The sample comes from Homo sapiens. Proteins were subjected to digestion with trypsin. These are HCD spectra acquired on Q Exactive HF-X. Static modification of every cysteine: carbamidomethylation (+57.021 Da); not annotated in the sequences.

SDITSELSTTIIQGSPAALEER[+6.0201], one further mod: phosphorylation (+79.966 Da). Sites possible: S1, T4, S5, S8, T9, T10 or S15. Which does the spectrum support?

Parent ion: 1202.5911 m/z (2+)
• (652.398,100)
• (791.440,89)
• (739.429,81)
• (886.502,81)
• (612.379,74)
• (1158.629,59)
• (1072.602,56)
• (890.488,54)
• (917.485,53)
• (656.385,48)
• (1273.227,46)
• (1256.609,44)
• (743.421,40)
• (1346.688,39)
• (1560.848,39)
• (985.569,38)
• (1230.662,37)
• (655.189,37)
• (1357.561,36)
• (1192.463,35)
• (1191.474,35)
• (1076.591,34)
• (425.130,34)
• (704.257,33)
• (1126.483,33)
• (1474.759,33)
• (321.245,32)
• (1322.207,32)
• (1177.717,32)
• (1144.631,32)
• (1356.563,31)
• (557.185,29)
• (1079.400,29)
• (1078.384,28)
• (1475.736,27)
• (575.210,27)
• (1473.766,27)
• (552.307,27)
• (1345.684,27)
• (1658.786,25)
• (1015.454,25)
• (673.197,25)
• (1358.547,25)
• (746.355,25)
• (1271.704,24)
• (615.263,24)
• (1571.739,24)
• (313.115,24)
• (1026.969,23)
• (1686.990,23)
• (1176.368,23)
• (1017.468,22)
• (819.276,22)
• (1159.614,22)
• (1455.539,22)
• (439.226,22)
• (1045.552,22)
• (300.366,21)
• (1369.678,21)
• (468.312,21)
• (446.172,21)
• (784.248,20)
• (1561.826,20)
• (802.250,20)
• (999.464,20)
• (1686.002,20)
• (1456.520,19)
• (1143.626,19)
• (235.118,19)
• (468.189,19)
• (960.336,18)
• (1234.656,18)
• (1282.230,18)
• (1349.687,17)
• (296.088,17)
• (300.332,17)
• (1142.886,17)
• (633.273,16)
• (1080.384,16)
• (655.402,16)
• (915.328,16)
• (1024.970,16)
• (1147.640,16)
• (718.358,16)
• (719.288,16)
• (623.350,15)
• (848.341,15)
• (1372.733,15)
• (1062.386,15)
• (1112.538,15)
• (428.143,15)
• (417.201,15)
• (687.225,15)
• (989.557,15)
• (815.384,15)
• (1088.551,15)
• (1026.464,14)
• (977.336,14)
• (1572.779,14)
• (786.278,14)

What is seen for y9 at 1015.454, y11 at 1256.609 and y12 at 1369.678 fits S15 and does not fit T10. It is S15, and not T9, that fits y9 at 1015.454, y11 at 1256.609 and y12 at 1369.678. Compatible with y9 at 1015.454, y11 at 1256.609 and y12 at 1369.678: S15. Not compatible: S8. The site is S15, that is, SDITSELSTTIIQGS[+79.9663]PAALEER[+6.0201].

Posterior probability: 0.99
Explained peaks:
- 439.23: y3
- 552.31: y4
- 623.35: y5
- 791.44: y7
- 1015.45: y9
- 1256.61: y11
- 1369.68: y12
- 1658.79: y15
- 417.20: b4
- 633.27: b6
- 746.36: b7
- 917.49: y9-H3PO4
- 1045.55: y10-H3PO4
- 1126.48: y10-NH3
- 1158.63: y11-H3PO4
- 1271.70: y12-H3PO4
- 1372.73: y13-H3PO4
- 1560.85: y15-H3PO4
- 615.26: b6-H2O
- 815.38: b8-H2O
- 1017.47: b10-H2O
- 718.36: a7